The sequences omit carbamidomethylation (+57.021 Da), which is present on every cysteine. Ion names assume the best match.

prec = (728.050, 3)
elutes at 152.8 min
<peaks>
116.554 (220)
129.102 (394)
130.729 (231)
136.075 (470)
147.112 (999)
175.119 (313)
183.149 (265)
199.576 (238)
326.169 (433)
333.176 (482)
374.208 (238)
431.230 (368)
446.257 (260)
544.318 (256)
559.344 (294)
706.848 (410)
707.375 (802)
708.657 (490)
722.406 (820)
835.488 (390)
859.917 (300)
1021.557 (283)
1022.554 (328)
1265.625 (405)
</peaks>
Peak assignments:
mz,ion
129.102,y1-H2O+
136.075,imm. Y
147.112,y1+
326.169,int(PID)
333.176,y3+
374.208,b3+
431.230,b4+
446.257,y4+
544.318,b5+
559.344,y5+
707.375,b6+
722.406,y6+
835.488,y7+
1021.557,y9+
1022.554,y9+ M+1
1265.625,y11+
Potential peptides:
* M[Oxidation]LLGLYPIDEGELYLLGEK: 99%
Calculated mass: 2181.1279 Da | Share of listed intensity explained: 75% | From protein: ABC transporter, ATP-binding/permease protein (NAMH_1646, B9L6N8) | Residues: 336-354

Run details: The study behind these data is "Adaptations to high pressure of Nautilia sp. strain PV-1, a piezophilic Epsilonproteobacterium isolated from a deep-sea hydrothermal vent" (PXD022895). The specimen is from Nautilia sp. PV-1. Conditions of this sample: strain: PV-1; material: cells; genome: NZ_CP026530. Digestion was done with trypsin. Acquisition was done on Q Exactive HF.